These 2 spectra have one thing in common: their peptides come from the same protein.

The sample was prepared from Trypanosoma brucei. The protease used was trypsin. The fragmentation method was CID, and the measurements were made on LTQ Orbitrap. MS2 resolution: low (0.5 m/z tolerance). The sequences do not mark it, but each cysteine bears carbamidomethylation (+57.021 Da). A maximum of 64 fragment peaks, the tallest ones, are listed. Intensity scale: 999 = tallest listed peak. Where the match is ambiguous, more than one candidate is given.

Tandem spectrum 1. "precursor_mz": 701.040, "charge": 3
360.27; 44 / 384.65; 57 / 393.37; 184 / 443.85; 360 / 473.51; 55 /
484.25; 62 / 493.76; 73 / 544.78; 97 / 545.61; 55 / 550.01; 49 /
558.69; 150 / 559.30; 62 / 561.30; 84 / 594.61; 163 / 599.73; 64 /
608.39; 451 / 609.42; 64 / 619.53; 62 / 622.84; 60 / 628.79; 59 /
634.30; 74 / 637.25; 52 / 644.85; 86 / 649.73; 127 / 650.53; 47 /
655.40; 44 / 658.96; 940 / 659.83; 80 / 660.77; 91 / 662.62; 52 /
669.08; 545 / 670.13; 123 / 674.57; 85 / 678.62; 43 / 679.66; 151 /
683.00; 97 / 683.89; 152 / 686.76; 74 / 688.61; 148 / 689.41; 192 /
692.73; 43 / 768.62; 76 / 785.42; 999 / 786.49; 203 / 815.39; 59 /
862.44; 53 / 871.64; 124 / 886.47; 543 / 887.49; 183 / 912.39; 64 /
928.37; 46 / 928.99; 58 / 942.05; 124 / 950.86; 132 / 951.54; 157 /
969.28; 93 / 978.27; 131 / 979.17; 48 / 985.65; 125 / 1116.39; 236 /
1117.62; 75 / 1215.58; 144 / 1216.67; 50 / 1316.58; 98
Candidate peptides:
  VTYYKGEAGFVTPNTLNVK - 99%
Annotated peaks: y3 360.27, y7++ 393.37, y8++ 443.85, b10++ 558.69, b11++ 608.39, b5-H2O 637.25, b12-H2O++ 649.73, b5 655.40, b12++ 658.96, y6 688.61, y7 785.42, y7 isotope 786.49, b16-H2O++ 862.44, b16++ 871.64, y8 886.47, y8 isotope 887.49, b8 912.39, b17++ 928.37, y17-H2O++ 942.05, y17++ 950.86, b9 or b18-H2O++ 969.28, b18++ 978.27, y9 985.65, b10 1116.39, b11 1215.58, b11 isotope 1216.67, b12 1316.58

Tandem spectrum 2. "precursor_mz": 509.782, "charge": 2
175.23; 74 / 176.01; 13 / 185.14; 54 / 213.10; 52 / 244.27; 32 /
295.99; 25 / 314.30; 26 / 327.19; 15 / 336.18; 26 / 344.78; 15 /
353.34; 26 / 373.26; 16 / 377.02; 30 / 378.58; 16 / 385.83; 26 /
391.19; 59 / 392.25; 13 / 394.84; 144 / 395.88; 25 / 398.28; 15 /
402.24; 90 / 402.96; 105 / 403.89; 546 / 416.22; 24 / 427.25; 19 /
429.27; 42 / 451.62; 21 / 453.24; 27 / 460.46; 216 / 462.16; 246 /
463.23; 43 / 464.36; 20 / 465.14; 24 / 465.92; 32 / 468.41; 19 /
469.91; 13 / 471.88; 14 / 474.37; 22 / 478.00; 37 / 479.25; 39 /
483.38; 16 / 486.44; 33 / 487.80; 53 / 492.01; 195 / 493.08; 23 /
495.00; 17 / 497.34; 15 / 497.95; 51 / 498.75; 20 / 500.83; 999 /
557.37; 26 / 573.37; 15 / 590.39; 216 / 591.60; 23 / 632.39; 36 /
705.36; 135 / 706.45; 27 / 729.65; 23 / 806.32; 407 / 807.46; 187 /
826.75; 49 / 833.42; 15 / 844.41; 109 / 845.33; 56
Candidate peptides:
  VLTDKATDR - 99%
Annotated peaks: y1 175.23, a2 185.14, b2 213.10, b3 314.30, y3 391.19, y3 isotope 392.25, y7-H2O++ 394.84, y7++ 403.89, b4 429.27, y8++ 460.46, y4 462.16, y4 isotope 463.23, parent-H2O++ 500.83, b5 557.37, y5 590.39, y6 705.36, y6 isotope 706.45, y7 806.32, y7 isotope 807.46, b8 844.41, b8 isotope 845.33

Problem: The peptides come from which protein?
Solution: Dihydrolipoyl dehydrogenase (Q04933).

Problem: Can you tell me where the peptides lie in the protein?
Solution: VTYYKGEAGFVTPNTLNVK (117-135), VLTDKATDR (412-420).

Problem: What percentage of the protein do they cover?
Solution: Of 479 residues, they cover 28 (6%).